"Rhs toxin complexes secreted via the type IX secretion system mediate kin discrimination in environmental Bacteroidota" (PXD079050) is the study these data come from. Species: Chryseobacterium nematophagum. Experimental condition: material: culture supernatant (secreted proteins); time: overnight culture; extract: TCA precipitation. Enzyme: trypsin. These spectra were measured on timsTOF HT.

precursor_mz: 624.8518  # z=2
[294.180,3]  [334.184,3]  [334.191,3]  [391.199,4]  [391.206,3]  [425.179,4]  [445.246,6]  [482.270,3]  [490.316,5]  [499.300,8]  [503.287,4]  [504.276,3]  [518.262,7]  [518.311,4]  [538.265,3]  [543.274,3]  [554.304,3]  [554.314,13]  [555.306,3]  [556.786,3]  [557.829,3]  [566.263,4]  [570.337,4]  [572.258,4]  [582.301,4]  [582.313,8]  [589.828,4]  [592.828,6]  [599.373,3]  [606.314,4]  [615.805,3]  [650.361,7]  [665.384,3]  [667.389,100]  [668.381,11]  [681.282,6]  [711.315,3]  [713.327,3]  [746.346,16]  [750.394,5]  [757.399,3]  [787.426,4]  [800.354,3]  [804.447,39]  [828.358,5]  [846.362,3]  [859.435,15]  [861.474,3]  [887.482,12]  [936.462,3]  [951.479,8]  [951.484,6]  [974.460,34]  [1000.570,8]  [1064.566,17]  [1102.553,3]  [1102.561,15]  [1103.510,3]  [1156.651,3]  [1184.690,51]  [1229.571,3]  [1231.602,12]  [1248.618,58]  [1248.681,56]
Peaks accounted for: 499.30 y4+, 570.34 y5+, 667.39 y6+, 804.45 y7+, 951.48 y8+, 1064.57 y9+, 445.25 b4+, 582.31 b5+, 750.39 b7+, 482.27 y4-NH3+, 650.36 y6-NH3+, 787.43 y7-NH3+, 887.48 y8-CH4SO+, 1000.57 y9-CH4SO+, 518.31 b5-CH4SO+, 554.31 a5+, 1248.68 precursor+
Likeliest peptide: AIIM(+15.99)HPAPINR
Estimated confidence: confident
Mods: oxidation on M4
Calculated monoisotopic mass: 1247.6809 Da
Intensity explained: 46%
Protein: Aspartate carbamoyltransferase (pyrB, A0A3M7TGF5)
Species: Chryseobacterium nematophagum
Residues the ladder does not order: A1-I2, P8-R11
Probable co-eluting peptide: FKDLGEEHFK/2 at m/z 625.32, with 294.18 y2+, 391.20 b3+, 746.35 y6+, 859.44 y7+, 974.46 y8+, 1102.55 y9+, 1103.51 b9+